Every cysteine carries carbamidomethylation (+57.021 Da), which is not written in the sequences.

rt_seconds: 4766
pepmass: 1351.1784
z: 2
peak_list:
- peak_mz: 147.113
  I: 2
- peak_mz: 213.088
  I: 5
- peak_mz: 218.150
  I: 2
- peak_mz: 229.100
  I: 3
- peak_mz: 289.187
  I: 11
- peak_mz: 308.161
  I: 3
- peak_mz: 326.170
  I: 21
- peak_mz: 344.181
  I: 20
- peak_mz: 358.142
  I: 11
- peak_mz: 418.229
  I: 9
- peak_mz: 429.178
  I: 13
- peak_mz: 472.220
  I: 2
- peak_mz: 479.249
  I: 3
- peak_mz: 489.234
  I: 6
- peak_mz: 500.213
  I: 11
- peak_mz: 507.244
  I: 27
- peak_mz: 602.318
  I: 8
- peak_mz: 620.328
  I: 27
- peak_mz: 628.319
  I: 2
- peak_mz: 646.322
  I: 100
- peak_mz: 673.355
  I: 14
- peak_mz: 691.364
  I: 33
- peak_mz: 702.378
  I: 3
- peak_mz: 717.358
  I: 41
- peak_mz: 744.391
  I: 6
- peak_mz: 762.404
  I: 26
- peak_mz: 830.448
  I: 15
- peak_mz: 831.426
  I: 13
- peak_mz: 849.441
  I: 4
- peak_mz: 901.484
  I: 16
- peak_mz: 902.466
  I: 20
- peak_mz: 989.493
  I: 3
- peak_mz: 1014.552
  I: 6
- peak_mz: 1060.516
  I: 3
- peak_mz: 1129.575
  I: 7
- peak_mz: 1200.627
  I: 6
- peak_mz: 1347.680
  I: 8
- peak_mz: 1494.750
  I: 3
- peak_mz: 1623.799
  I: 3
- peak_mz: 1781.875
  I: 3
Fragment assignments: 147.11 y1 +K, 218.15 y2 +A, 289.19 y3 +A, 418.23 y4 +E, 646.32 y6 +PM, 717.36 y7 +A, 830.45 y8 +L, 901.48 y9 +A, 1200.63 y12 +ADI, 1494.75 y14 +FF, 1623.80 y15 +E, 1781.88 y17 +SA, 344.18 b3 +(+42.01)-TSL, 507.24 b4 +Y, 620.33 b5 +L, 691.36 b6 +A, 762.40 b7 +A, 849.44 b8 +S, 213.09 b2-18, 326.17 b3-18, 489.23 b4-18, 602.32 b5-18, 673.36 b6-18, 744.39 b7-18, 831.43 b8-18, 902.47 b9-18, 989.49 b10-18, 479.25 a4, 229.10 internal-PM, 358.14 internal-PME, 429.18 internal-APME, 500.21 internal-PMEAA
Rank 1: (+42.01)-TSLYLAASASAEFFADIALAPMEAAK - 85%
Mods: acetylation on the N-terminus
Intensity explained: 93%
Source protein: Solute carrier family 25 member 3 (SLC25A3, Q00325)
Protein positions: 162-187
Organism: Homo sapiens

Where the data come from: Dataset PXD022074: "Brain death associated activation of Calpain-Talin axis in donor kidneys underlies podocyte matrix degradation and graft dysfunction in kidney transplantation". The sample analysed here came from Homo sapiens. Biopsies homogenised in RIPA with inhibitors; pools of five per outcome separated by SDS-PAGE, lanes cut into horizontal slices, in-gel reduction, alkylation and trypsin digestion; nano-UHPLC-MS/MS on Q Exactive HF, label-free. Conditions of this sample: run type: fraction series; material: kidney cortex biopsy, pooled; fraction: gel slice 17. The protease here was trypsin. The mass spectrometer was Q Exactive HF.